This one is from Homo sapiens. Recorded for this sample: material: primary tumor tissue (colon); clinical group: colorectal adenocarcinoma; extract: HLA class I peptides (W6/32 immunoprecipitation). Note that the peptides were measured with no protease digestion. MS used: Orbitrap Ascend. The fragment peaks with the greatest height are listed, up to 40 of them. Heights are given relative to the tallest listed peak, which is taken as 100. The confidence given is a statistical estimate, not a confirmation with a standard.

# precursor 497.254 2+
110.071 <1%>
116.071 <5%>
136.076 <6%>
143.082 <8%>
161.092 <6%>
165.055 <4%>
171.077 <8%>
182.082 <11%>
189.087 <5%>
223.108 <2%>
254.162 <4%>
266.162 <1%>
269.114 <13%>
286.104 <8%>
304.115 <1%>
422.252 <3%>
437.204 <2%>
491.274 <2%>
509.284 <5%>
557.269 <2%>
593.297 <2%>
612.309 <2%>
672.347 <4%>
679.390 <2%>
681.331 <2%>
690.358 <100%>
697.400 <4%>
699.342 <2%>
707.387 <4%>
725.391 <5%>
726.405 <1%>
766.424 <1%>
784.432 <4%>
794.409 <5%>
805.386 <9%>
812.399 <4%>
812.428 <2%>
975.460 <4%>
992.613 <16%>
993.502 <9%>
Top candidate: HKTASSLSY, probability 95%
Modified residues: none
Monoisotopic mass: 992.4927 Da
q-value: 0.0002
Source protein: Villin-1 (VIL1, P09327)
Organism: Homo sapiens
Measured neutral mass: 992.493 Da
Interpreted peaks: 110.071 -> imm. H | 136.076 -> imm. Y | 182.082 -> y1 | 266.162 -> b2 | 269.114 -> y2 | 612.309 -> b6 | 697.400 -> a7 | 707.387 -> b7-H2O | 725.391 -> b7 | 784.432 -> a8 | 794.409 -> b8-H2O | 812.428 -> b8 | 993.502 -> precursor
Probably co-isolated: STDPRPASY (2+), giving 189.087 -> b2 | 304.115 -> b3 | 437.204 -> y4 | 557.269 -> b5 | 690.358 -> y6 | 805.386 -> y7